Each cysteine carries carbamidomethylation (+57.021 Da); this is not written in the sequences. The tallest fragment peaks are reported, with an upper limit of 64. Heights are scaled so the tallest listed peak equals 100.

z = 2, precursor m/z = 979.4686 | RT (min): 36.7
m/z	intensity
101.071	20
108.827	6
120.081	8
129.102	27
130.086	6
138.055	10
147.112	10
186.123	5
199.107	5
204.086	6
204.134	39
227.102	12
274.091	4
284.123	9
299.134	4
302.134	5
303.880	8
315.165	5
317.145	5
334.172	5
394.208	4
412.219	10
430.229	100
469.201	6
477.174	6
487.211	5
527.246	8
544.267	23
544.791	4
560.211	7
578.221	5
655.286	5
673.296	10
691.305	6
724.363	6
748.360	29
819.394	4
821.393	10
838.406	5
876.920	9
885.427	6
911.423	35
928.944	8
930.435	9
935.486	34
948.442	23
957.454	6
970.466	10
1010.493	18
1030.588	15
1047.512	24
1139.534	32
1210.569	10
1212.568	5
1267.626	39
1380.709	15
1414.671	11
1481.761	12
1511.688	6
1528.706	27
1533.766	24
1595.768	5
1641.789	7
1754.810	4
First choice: TSQCTLKEVYGFNPEGK [0.99]
Mods: only the fixed ones
Calculated monoisotopic mass: 1956.9251 Da
Intensity explained: 80%
Backbone bonds with an ion: 14 of 16
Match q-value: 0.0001
Taxon: Homo sapiens
Precursor neutral mass: 1956.923 Da
Ions assigned: immonium Q (101.071); immonium F (120.081); y1-H2O (129.102); y1-NH3 (130.086); y1 (147.112); y2-H2O (186.123); internal PE-CO (199.107); y2 (204.134); internal PE (227.102); internal PEG (284.123); b3-H2O (299.134); y3-H2O (315.165); b3 (317.145); y4-H2O (412.219); y4 (430.229); b4 (477.174); y5-NH3 (527.246); y5 (544.267); b5-H2O (560.211); b5 (578.221); b6-H2O (673.296); b6 (691.305); y7 (748.360); b7 (819.394); y14^2 (821.393); y15-NH3^2 (876.920); y15^2 (885.427); y8 (911.423); y16^2 (928.944); b8-H2O (930.435); b8 (948.442); prec-H2O^2 (970.466); y9 (1010.493); b9 (1047.512); y10 (1139.534); b10 (1210.569); y11 (1267.626); y12 (1380.709); b12 (1414.671); y13 (1481.761); b13-NH3 (1511.688); b13 (1528.706); y14 (1641.789); b15 (1754.810)

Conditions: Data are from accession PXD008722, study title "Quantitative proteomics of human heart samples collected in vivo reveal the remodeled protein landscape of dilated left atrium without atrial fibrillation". The biological source of the sample is Homo sapiens. Experimental condition: material: right atrium biopsy; clinical group: mitral valve regurgitation; fraction: 3. Enzymatic digestion was performed using trypsin. The peptide ions were fragmented by HCD; the mass spectrometer was Q Exactive.